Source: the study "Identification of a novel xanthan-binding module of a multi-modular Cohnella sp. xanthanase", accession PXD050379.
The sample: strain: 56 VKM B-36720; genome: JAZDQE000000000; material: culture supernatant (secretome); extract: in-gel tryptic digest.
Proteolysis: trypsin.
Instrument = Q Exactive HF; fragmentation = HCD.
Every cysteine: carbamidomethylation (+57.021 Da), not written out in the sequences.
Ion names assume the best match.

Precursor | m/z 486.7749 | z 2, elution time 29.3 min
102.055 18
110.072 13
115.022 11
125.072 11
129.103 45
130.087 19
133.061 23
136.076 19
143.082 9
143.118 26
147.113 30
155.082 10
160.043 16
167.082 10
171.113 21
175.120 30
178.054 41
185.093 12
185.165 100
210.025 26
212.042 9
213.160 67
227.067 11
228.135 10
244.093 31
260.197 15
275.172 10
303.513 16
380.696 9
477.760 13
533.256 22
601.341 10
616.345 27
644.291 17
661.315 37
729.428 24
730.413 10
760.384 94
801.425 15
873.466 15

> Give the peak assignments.
147.113 = y1 +K | 275.172 = y3 +AG | 533.256 = y5 +EE | 661.315 = y6 +Q | 760.384 = y7 +V | 380.696 = y7^2 | 873.466 = y8 +L | 213.160 = b2 +VL | 129.103 = y1-H2O | 130.087 = y1-NH3 | 644.291 = y6-NH3 | 185.165 = a2 | 228.135 = internal VQ | 102.055 = Imm-E

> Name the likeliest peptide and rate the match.
VLVQEEAGK
Estimated confidence: 99%
Other candidates: nothing close

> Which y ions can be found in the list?
y1, y3, y5, y6, y7 and y8.